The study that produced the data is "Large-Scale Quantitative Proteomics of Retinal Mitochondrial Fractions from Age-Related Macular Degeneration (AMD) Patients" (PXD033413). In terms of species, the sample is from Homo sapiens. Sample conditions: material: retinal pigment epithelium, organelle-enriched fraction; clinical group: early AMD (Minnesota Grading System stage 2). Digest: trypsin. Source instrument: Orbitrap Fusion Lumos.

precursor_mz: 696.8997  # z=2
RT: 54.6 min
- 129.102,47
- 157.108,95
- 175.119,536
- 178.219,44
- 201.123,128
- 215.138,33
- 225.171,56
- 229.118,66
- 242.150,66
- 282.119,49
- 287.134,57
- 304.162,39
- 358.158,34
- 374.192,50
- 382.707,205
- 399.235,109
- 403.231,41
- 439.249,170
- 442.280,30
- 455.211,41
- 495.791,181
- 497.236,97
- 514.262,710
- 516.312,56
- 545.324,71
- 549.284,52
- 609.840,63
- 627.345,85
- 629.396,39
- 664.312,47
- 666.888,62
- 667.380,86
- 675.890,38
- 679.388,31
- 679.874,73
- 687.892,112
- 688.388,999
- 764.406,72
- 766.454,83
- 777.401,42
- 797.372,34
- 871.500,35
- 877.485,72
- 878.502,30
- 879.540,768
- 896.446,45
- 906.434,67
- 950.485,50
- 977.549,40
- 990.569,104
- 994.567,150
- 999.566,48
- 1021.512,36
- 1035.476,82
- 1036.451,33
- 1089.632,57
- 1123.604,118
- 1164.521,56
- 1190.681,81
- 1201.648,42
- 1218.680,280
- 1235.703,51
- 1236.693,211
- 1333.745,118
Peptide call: RIEDIHLLVER
Reliability: 0.99
Lower-ranked matches: -
Formula: C61H105N19O18
Monoisotopic mass: 1391.7885 Da
Bond coverage: 10 of 10
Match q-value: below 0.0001
Protein: Autotaxin (ENPP2, Q13822)
Position in protein: 440-450
Taxon: Homo sapiens
Ion assignments: [(175.119, "y1"), (304.162, "y2"), (403.231, "y3"), (516.312, "y4"), (629.396, "y5"), (766.454, "y6"), (879.540, "y7"), (994.567, "y8"), (1123.604, "y9"), (1236.693, "y10"), (399.235, "b3"), (514.262, "b4"), (627.345, "b5"), (764.406, "b6"), (382.707, "b6^2"), (877.485, "b7"), (439.249, "b7^2"), (990.569, "b8"), (495.791, "b8^2"), (1089.632, "b9"), (545.324, "b9^2"), (1218.680, "b10"), (609.840, "b10^2"), (157.108, "y1-H2O"), (287.134, "y2-NH3"), (977.549, "y8-NH3"), (497.236, "b4-NH3"), (374.192, "b6-NH3^2"), (1201.648, "b10-NH3"), (1190.681, "a10"), (687.892, "precursor-H2O^2"), (688.388, "precursor-NH3^2"), (201.123, "internal DI-CO"), (229.118, "internal DI"), (358.158, "internal IED")]